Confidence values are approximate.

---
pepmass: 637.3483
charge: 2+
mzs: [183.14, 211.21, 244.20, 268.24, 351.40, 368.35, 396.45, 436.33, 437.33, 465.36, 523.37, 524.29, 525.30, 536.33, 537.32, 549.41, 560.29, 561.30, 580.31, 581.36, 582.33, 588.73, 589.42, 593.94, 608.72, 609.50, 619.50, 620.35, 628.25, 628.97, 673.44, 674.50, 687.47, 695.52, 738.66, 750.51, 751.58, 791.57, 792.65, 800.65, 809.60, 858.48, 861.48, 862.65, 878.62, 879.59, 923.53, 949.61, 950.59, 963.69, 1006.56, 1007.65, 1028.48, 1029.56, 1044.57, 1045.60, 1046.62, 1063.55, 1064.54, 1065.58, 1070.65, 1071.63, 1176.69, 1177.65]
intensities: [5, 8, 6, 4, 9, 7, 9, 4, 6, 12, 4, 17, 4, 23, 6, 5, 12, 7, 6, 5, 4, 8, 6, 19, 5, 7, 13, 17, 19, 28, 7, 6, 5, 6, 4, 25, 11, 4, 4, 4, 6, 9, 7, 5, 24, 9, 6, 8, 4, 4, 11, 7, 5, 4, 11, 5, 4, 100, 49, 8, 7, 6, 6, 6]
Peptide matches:
  PLGGAQLTANFGK (0.99)
Chemical formula: C57H92N16O17 | Theoretical neutral mass: 1272.6826 Da | Mass error: -0.5 ppm | Explained intensity: 67% | Bond coverage: 10 of 12 | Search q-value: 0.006 | Measured neutral mass: 1272.682 Da
Labelled peaks: 351.40 -> y3; 465.36 -> y4; 536.33 -> y5; 750.51 -> y7; 878.62 -> y8; 949.61 -> y9; 1006.56 -> y10; 1063.55 -> y11; 1176.69 -> y12; 211.21 -> b2; 268.24 -> b3; 396.45 -> b5; 524.29 -> b6; 738.66 -> b8; 809.60 -> b9; 923.53 -> b10; 1070.65 -> b11; 861.48 -> y8-NH3; 791.57 -> b9-H2O; 183.14 -> a2; 368.35 -> a5; 609.50 -> a7; 619.50 -> b7-H2O or y6-H2O; 620.35 -> b7-NH3 or y6-NH3; 628.25 -> precursor-H2O++; 525.30 -> b6 M+1; 537.32 -> y5 M+1; 751.58 -> y7 M+1; 862.65 -> y8-NH3 M+1; 879.59 -> y8 M+1; 950.59 -> y9 M+1; 1007.65 -> y10 M+1; 1064.54 -> y11 M+1

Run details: Organisms in this study: Bathymodiolus thermophilus and Bathymodiolus azoricus. Sample details: material: gill tissue. The protease used was trypsin. MS2 resolution: low (0.5 m/z tolerance).